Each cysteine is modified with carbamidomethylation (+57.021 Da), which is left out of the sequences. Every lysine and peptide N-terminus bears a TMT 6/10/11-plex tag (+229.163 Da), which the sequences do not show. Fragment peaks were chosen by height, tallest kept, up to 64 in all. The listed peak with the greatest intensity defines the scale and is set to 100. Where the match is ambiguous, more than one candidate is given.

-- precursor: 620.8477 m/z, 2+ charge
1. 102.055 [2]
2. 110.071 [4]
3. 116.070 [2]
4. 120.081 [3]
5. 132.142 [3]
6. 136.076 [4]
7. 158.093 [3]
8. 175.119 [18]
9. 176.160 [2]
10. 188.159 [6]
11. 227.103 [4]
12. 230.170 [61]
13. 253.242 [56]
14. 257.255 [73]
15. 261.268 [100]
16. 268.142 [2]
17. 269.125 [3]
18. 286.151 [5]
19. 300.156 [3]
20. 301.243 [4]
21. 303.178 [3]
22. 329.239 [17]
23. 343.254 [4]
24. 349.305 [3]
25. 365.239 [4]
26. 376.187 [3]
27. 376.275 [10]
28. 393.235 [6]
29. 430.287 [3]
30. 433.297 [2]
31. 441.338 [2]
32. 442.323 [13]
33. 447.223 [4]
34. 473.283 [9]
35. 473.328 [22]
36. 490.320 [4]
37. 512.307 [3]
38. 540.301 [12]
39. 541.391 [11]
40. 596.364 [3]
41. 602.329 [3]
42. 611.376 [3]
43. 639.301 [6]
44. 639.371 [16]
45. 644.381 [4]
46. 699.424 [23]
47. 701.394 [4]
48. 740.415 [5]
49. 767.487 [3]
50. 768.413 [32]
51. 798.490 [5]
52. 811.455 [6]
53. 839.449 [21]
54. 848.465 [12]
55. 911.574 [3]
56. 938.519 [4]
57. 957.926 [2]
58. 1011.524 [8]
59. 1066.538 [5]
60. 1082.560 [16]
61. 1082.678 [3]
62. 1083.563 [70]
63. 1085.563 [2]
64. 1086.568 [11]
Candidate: YFVEAVQR 99%
Chemical formula: C55[13C]4H90N13[15N]O15; Mass error: -0.5 ppm; Bonds covered: 7 of 7; Protein's organism: Mytilus galloprovincialis; Neutral mass: 1239.681 Da
Interpreted peaks: {"intact tag": 230.170, "b4": 768.413, "b5": 839.449, "y1": 175.119, "b3": 639.371, "y7": 848.465, "b2": 540.301, "y4": 473.283, "b1": 393.235, "a5": 811.455, "y2-NH3": 286.151, "a4": 740.415, "a1": 365.239, "immonium Y": 136.076, "y6": 701.394, "b6": 938.519, "internal FVEA": 447.223, "immonium F": 120.081, "internal FVE": 376.187, "a2": 512.307, "a3": 611.376, "y5": 602.329, "internal VEA": 300.156, "y1-NH3": 158.093, "y2": 303.178, "immonium E": 102.055}

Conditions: Species: Mytilus galloprovincialis. Sample details: run type: fraction series; material: gills; mixed conditions: control, solvent control (acetone) and TDCPP 10 µg/L at 7 and 28 days; extract: high pH reversed-phase peptide fraction; fraction: fraction 5. Protease used: trypsin. Instrument | LTQ Orbitrap Elite.